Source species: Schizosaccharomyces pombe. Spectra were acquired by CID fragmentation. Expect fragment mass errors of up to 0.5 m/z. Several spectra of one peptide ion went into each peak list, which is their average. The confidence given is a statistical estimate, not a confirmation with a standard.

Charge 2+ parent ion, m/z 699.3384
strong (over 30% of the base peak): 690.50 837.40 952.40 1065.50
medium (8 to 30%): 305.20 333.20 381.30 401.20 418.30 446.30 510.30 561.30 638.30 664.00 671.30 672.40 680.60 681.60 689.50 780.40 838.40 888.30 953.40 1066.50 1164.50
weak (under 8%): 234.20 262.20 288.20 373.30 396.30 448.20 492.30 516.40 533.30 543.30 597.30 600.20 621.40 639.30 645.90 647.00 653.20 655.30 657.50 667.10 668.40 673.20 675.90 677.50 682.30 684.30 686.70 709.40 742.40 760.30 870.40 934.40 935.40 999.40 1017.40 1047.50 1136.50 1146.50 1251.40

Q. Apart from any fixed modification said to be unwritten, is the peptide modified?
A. Modifications to report: none.

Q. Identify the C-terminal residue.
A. Lysine [K].

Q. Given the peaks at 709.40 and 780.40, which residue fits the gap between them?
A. Gap: 71.00 | Match: alanine (A) | Residue mass: 71.04

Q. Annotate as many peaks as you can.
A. 381.30 y(3) | 510.30 y(4) | 638.30 y(5) | 709.40 y(6) | 780.40 y(7) | 837.40 y(8) | 952.40 y(9) | 1065.50 y(10) | 597.30 y(12)++ | 262.20 b(3) | 333.20 b(4) | 446.30 b(5) | 561.30 b(6) | 760.30 b(9) | 888.30 b(10) | 1017.40 b(11) | 1164.50 b(12) | 492.30 y(4)-H2O | 934.40 y(9)-H2O | 1047.50 y(10)-H2O | 543.30 b(6)-H2O | 600.20 b(7)-H2O | 671.30 b(8)-H2O | 742.40 b(9)-H2O | 870.40 b(10)-H2O | 999.40 b(11)-H2O | 1146.50 b(12)-H2O | 305.20 a(4) | 418.30 a(5) | 690.50 p-H2O++ | 639.30 y(5) 13C | 838.40 y(8) 13C | 953.40 y(9) 13C | 1066.50 y(10) 13C

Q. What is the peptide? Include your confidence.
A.
- FGGALDGAAQEFSK (confident, 99%)

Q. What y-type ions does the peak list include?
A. y3, y4, y5, y6, y7, y8, y9, y10 and y12.

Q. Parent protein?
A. Probable ATP-citrate synthase subunit 1 (SPBC1703.07, Q9P7W3), residues 455 to 468.

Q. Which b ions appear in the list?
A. b3, b4, b5, b6, b9, b10, b11 and b12.

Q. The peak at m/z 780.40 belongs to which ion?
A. m/z 780.40 is due to y(7), that is, the last 7 residues (AAQEFSK), charge 1+.